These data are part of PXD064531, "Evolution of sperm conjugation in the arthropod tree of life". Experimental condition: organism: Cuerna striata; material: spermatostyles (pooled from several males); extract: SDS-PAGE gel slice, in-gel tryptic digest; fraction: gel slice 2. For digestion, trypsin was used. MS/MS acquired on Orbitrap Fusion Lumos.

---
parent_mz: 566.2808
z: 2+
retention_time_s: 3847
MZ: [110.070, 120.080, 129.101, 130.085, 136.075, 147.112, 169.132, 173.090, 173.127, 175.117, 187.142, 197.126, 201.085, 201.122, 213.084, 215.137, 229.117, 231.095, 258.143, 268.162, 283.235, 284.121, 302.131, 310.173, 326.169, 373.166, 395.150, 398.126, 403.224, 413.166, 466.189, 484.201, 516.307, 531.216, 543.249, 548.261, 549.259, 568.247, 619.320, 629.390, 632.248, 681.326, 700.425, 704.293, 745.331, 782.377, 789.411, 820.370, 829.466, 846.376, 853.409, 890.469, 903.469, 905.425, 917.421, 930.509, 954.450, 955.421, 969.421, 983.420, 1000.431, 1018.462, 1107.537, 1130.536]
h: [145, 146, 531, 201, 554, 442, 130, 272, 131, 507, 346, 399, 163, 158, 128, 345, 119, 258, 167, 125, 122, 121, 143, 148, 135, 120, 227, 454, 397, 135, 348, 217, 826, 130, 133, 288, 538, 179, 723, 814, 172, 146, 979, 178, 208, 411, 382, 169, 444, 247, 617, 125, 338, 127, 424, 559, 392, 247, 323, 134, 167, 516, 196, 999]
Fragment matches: 175.117 y1 +R; 632.248 y4 +M[Oxidation]M[Oxidation]Y; 745.331 y5 +L; 373.166 y5++; 846.376 y6 +T; 917.421 y7 +A; 1018.462 y8 +T; 215.137 b2 +IT; 568.247 y4-CH4SO; 782.377 y6-CH4SO; 197.126 b2-H2O; 268.162 b3-H2O; 187.142 a2; 136.075 imm. Y
Top candidate: ITATLM[Oxidation]M[Oxidation]YR
Posterior probability: 99%
Mass error: +0.6 ppm | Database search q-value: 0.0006 | Residues whose order the peaks leave open: M6-Y8
Apparently also in the isolation window: EATEALIIDR, charge 2, m/z 565.81; its peaks: 201.085 b2; 302.131 b3; 403.224 y3; 516.307 y4; 629.390 y5; 700.425 y6; 829.466 y7